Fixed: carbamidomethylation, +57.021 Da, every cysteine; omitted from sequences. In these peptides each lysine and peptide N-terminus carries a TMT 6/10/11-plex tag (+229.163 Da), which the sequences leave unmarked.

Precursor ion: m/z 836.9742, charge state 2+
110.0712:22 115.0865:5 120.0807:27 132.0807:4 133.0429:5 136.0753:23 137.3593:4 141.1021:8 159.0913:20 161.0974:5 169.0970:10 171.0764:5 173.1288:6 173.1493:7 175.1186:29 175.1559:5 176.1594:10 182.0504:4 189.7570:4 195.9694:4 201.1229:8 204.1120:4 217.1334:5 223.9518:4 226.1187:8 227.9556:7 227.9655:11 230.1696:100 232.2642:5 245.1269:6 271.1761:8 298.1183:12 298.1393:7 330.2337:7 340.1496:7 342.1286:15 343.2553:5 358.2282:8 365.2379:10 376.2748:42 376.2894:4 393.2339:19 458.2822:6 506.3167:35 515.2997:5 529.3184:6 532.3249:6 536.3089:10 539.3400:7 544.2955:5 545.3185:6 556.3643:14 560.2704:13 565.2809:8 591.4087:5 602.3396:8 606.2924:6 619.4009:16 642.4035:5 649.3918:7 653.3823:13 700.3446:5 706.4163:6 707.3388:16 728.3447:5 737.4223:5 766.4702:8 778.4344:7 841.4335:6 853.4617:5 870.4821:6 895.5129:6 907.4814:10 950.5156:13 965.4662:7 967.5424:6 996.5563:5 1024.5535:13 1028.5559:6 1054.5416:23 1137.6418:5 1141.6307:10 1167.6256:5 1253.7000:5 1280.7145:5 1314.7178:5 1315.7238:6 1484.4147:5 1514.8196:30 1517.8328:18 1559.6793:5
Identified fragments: 120.0807 = imm. F, 133.0429 = imm. C(cam), 136.0753 = imm. Y, 230.1696 = whole tag, 365.2379 = a1, 376.2748 = y1, 393.2339 = b1, 506.3167 = b2, 536.3089 = y2, 591.4087 = a3, 619.4009 = b3, 649.3918 = y3, 766.4702 = b4, 778.4344 = y4, 895.5129 = b5, 907.4814 = y5, 996.5563 = a6, 1024.5535 = b6, 1054.5416 = y6, 1137.6418 = b7, 1167.6256 = y7, 1280.7145 = y8
Suggested sequence: YLIFEELCK
Estimated probability: 99%
Explained intensity: 41%
Cleavages seen: 8 of 8
Neutral mass: 1671.934 Da
Stretches of unproven order: none

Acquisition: Origin (species): Drosophila melanogaster. The sample: material: embryos; time: 18-24 h after egg laying; extract: anti-HA immunoprecipitation; mixed conditions: BRWD3-HA IP and Oregon-R control IP, 3 replicates each. Proteolytic enzyme: trypsin. Precursors were fragmented using HCD; instrument: Orbitrap Fusion.